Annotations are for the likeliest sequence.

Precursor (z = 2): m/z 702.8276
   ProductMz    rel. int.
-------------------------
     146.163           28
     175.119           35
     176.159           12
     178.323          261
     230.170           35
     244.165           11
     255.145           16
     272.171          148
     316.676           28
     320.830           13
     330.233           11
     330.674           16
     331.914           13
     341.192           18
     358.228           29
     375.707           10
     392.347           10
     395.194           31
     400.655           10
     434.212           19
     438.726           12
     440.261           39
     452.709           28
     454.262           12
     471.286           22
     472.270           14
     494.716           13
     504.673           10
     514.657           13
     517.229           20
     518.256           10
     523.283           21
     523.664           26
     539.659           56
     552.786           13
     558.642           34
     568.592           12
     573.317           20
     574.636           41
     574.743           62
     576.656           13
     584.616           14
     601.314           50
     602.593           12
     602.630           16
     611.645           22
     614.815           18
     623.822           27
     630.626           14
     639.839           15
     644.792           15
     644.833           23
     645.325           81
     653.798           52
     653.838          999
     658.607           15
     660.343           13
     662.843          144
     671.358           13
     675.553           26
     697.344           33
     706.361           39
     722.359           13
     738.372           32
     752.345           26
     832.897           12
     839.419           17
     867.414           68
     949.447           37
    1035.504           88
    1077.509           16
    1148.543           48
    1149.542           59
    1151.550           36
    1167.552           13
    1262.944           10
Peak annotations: 175.119 y(1) | 230.170 intact tag | 255.145 y(2)-NH3 | 272.171 y(2) | 330.233 a(1) | 341.192 y(3)-H3PO4 | 358.228 b(1) | 434.212 b(5)²⁺ | 440.261 y(4)-H3PO4 | 454.262 b(2)-H2O | 472.270 b(2) | 518.256 b(7)-H3PO4²⁺ | 573.317 a(3) | 601.314 b(3) | 653.838 prec-H3PO4²⁺ | 706.361 y(6)-H3PO4 | 738.372 b(4) | 839.419 a(5) | 867.414 b(5) | 949.447 b(6)-NH3 | 1035.504 b(7)-H3PO4
Interpretation: (tmt)-QNEHEVS(ph)PR (very high, 99%)
Modified residues: a TMT 6/10/11-plex tag on the N-terminus and phosphorylation on S7
Formula: C52[13C]4H91N17[15N]O22P
Theoretical neutral mass: 1403.6397 Da
Precursor error: +0.6 ppm
Share of listed intensity explained: 52%
Backbone bonds with an ion: 7 of 8
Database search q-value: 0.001
From protein: Palmdelphin (Palmd, Q9JHU2)
Location: 358-366
Organism: Mus musculus
Stretches of unproven order: V6-S7

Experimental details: Sample: Mus musculus. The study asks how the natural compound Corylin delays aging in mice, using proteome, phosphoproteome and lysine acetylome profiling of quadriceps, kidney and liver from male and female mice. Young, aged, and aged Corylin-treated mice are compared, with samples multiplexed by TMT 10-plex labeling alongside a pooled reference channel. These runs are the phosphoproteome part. The sample: strain: C57BL/6J; material: quadriceps muscle; extract: TiO2 phosphopeptide enrichment (acetyl-lysine flow-through); sex: male; mixed groups: young, aged, aged + Corylin, pooled reference. Digestion: trypsin. Analysis was carried out on Orbitrap Fusion Lumos.